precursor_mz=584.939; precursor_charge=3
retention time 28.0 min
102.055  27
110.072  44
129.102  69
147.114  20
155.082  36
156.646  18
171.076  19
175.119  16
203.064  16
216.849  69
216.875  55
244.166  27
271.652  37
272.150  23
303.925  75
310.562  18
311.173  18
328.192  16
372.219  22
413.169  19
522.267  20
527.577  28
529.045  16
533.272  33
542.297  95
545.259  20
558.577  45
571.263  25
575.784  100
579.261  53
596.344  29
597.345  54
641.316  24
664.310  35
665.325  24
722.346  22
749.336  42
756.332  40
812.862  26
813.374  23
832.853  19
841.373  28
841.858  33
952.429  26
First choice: KPDEAAPENHMEGTAR - highly likely
Mods: none
Chemical formula: C71H113N23O27S
Monoisotopic mass: 1751.7897 Da
Share of listed intensity explained: 20%
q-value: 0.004
Protein match: Zinc fingers and homeoboxes protein 2 (Zhx2, Q8C0C0)
Position in protein: 202-217
Peak labels: 175.119 (y1) | 533.272 (y5) | 664.310 (y6) | 571.263 (y10^2+) | 812.862 (y15^2+) | 952.429 (b9) | 545.259 (b10^2+) | 579.261 (precursor-NH3^3+) | 102.055 (imm(E)) | 110.072 (imm(H))

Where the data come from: The material is from Mus musculus. Protease for the digest: trypsin. How were the spectra acquired? On Q Exactive HF-X, using HCD.